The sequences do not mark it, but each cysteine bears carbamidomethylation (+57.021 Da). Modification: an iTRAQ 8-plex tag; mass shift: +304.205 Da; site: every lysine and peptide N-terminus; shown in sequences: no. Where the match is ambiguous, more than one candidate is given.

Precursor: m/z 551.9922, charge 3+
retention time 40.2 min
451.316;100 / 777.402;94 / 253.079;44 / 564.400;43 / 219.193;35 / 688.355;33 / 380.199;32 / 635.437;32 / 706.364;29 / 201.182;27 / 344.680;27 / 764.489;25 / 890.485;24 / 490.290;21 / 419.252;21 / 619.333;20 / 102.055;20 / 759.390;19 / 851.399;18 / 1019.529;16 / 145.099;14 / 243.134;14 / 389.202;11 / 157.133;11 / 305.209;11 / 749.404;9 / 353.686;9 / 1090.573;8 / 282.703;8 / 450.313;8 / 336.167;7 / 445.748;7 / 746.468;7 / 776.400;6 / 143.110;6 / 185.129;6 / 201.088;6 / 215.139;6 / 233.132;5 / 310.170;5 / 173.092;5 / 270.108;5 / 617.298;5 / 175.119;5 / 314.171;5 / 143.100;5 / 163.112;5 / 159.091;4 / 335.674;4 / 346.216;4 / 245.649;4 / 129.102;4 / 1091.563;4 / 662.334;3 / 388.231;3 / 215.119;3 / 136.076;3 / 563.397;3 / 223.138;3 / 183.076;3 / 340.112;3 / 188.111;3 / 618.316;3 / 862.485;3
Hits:
#1 NAESAIEALK	very strong, 99%
Precursor mass error: -0.7 ppm; Neutral mass: 1652.955 Da; Stretches of unproven order: none
Labelled peaks:
451.316;100 <y1> / 777.402;94 <b5> / 253.079;44 <n/a> / 564.400;43 <y2> / 219.193;35 <n/a> / 688.355;33 <b4-H2O> / 380.199;32 <n/a> / 635.437;32 <y3> / 706.364;29 <b4> / 201.182;27 <n/a> / 344.680;27 <n/a> / 764.489;25 <n/a> / 890.485;24 <b6> / 490.290;21 <b2> / 419.252;21 <b1> / 619.333;20 <b3> / 102.055;20 <imm E> / 759.390;19 <b5-H2O> / 851.399;18 <n/a> / 1019.529;16 <b7> / 145.099;14 <n/a> / 243.134;14 <int IE> / 389.202;11 <n/a> / 157.133;11 <int AI-CO> / 305.209;11 <whole tag> / 749.404;9 <a5> / 353.686;9 <n/a> / 1090.573;8 <b8> / 282.703;8 <y2++> / 450.313;8 <n/a> / 336.167;7 <n/a> / 445.748;7 <n/a> / 746.468;7 <y4-H2O> / 776.400;6 <n/a> / 143.110;6 <n/a> / 185.129;6 <int AI> / 201.088;6 <int AE> / 215.139;6 <int IE-CO> / 233.132;5 <n/a> / 310.170;5 <n/a> / 173.092;5 <int AE-CO> / 270.108;5 <n/a> / 617.298;5 <n/a> / 175.119;5 <n/a> / 314.171;5 <int AIE> / 143.100;5 <n/a> / 163.112;5 <n/a> / 159.091;4 <n/a> / 335.674;4 <n/a> / 346.216;4 <n/a> / 245.649;4 <n/a> / 129.102;4 <n/a> / 1091.563;4 <n/a> / 662.334;3 <n/a> / 388.231;3 <n/a> / 215.119;3 <n/a> / 136.076;3 <n/a> / 563.397;3 <n/a> / 223.138;3 <n/a> / 183.076;3 <int AE-H2O> / 340.112;3 <n/a> / 188.111;3 <n/a> / 618.316;3 <n/a> / 862.485;3 <a6>

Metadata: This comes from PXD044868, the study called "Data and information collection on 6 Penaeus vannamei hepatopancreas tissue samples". Origin (species): Penaeus vannamei. Shrimp (Penaeus vannamei) were injected with dsRNA against interferon regulatory factor (PvIRF) or control EGFP dsRNA, then infected with white spot syndrome virus 12 h later. Hepatopancreas was collected 12 h after infection, pooled into three subgroups per group, and profiled by iTRAQ quantitative proteomics. Sample conditions: material: hepatopancreas; treatment: white spot syndrome virus infection; time: 12 h post infection. The peptides come from proteins digested with trypsin. MS/MS acquired on Q Exactive HF.